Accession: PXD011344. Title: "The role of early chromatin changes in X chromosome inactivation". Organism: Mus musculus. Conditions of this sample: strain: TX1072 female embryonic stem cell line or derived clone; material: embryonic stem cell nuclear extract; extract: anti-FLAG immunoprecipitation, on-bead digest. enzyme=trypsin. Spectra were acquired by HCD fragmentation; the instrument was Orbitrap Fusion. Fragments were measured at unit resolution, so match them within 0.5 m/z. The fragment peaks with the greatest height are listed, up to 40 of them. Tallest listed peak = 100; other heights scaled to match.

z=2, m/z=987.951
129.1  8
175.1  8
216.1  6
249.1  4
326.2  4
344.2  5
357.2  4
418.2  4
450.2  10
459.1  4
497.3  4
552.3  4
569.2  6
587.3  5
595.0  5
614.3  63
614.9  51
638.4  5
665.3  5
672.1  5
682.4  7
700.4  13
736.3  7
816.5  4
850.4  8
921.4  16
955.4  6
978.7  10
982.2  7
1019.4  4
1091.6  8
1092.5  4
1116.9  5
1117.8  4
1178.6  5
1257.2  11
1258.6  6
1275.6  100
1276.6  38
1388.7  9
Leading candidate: GASQQDLPSGLANSCQQDR
Assignment confidence: high
Modified residues: none
Calculated monoisotopic mass: 1973.8861 Da
Explained intensity: 59%
Bond coverage: 12 of 18
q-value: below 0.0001
Neutral mass: 1973.887 Da
Fragment matches:
129.1  8 b2
175.1  8 y1
216.1  6 b3
249.1  4 ?
326.2  4 b4-H2O
344.2  5 b4
357.2  4 ?
418.2  4 y3
450.2  10 ?
459.1  4 ?
497.3  4 ?
552.3  4 ?
569.2  6 b6-H2O
587.3  5 b6
595.0  5 ?
614.3  63 ?
614.9  51 ?
638.4  5 y12++
665.3  5 ?
672.1  5 ?
682.4  7 b7-H2O
700.4  13 b7
736.3  7 y6
816.5  4 y15++
850.4  8 y7
921.4  16 y8
955.4  6 ?
978.7  10 precursor-H2O++
982.2  7 ?
1019.4  4 ?
1091.6  8 y10
1092.5  4 y10 isotope
1116.9  5 ?
1117.8  4 ?
1178.6  5 y11
1257.2  11 ?
1258.6  6 y12-NH3
1275.6  100 y12
1276.6  38 y12 isotope
1388.7  9 y13